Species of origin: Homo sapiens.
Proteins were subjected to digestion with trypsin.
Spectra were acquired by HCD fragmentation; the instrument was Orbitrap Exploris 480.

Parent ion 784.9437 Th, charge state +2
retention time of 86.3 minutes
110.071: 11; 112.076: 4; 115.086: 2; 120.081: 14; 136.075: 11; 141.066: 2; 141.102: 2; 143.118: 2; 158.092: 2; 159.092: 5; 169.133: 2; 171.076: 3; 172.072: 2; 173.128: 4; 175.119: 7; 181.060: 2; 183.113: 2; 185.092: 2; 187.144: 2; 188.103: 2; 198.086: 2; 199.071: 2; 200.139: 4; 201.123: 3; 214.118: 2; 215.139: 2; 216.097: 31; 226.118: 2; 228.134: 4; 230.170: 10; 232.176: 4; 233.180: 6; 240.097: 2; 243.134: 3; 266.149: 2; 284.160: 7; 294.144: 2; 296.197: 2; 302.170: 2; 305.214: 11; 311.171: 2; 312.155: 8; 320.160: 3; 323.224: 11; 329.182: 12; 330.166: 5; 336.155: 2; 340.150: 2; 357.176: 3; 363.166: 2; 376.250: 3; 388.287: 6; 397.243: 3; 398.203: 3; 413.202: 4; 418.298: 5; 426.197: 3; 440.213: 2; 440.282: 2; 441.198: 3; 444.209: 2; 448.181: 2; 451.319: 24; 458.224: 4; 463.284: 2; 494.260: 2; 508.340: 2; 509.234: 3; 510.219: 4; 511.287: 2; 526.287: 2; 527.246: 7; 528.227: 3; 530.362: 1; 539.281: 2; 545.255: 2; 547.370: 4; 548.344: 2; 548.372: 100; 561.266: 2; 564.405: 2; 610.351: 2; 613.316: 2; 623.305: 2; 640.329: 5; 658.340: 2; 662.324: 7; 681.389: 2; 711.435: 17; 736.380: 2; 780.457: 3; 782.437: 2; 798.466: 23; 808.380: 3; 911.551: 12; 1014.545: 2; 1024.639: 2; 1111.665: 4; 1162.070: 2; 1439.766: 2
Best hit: TNLESILSYPK(+304.21)
Posterior probability: 99%
Mods: a TMTpro tag on K11
Formula: C65[13C]7H118N14[15N]2O22
Calculated mass: 1567.8782 Da
Mass error: -3.4 ppm
Backbone bonds with an ion: 9 of 10
Protein: Plasma protease C1 inhibitor (SERPING1, P05155)
Position in protein: 191-201
Observed mass: 1567.873 Da
Order not fixed by the main ion series: T1-N2
Fragment annotation: y2+ at 548.372, b2+ at 216.097, y1+ at 451.319, y4+ at 798.466, y3+ at 711.435, b3+ at 329.182, y5+ at 911.551, Y immonium at 136.075, intact tag at 305.214, b3-NH3+ at 312.155, b5-H2O+ at 527.246, internal-LES at 330.166, b6-H2O+ at 640.329, internal-NL at 228.134, internal-SI-CO at 173.128, b4+ at 458.224, y7+ at 1111.665, internal-NL-CO at 200.139, internal-NLE at 357.176, b4-NH3+ at 441.198, internal-SI at 201.123, internal-LE at 243.134, b5-NH3+ at 528.227, y4-H2O+ at 780.457, b6+ at 658.340, internal-SI-H2O at 183.113, a2+ at 188.103, internal-LE-CO at 215.139, internal-NLES at 444.209, b5+ at 545.255, b4-H2O+ at 440.213, b2-NH3+ at 199.071, b3-H2O+ at 311.171, y6+ at 1024.639, b2-H2O+ at 198.086, y2-H2O+ at 530.362